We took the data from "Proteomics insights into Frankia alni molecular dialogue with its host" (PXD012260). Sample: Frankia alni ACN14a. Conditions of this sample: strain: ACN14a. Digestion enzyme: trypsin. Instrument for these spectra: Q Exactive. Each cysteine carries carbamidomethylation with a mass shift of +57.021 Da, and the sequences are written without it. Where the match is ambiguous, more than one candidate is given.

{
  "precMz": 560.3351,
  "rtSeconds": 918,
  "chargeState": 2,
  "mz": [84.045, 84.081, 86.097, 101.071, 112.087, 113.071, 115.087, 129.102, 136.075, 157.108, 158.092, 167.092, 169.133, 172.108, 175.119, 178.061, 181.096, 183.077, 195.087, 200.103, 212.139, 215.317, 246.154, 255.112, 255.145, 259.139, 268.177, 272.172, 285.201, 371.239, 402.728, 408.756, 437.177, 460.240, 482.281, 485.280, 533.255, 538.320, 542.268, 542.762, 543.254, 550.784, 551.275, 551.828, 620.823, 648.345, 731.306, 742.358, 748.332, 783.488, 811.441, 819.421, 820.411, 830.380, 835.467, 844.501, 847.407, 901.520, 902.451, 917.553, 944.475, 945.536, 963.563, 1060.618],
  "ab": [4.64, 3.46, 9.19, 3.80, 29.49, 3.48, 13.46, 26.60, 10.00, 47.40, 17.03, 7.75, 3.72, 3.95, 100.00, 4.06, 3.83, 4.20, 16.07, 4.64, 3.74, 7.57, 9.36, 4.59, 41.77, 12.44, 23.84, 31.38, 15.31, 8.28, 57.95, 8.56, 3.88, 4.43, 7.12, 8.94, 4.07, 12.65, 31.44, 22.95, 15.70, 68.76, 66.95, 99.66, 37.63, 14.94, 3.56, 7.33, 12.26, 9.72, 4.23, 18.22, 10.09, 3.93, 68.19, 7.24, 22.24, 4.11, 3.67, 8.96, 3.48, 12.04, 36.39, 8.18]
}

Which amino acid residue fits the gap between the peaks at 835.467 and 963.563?
The gap equals 128.096 and corresponds to lysine (K), which has a residue mass of 128.095.

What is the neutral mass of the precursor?
In daltons, 1118.656, from (m/z − 1.00728) × 2.

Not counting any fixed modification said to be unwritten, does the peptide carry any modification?
Modifications to report: none.

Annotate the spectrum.
175.119	y1 +R
835.467	y7
963.563	y8 +K
482.281	y8^2
285.201	b2 +RK
844.501	b7
945.536	b8 +T
157.108	y1-18
158.092	y1-17
259.139	y2-17
371.239	y3-18
268.177	b2-17
917.553	a8
551.828	p-17^2
84.081	imm K-17
86.097	imm L/I
112.087	imm R-17
136.075	imm Y

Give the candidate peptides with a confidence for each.
RKPVYSLTR [strong]
Probable second peptide in the scan: QADRYNVPR (2+), giving b2 200.103, y2 272.172, y4 485.280, y5 648.345, b6 748.332, b7 847.407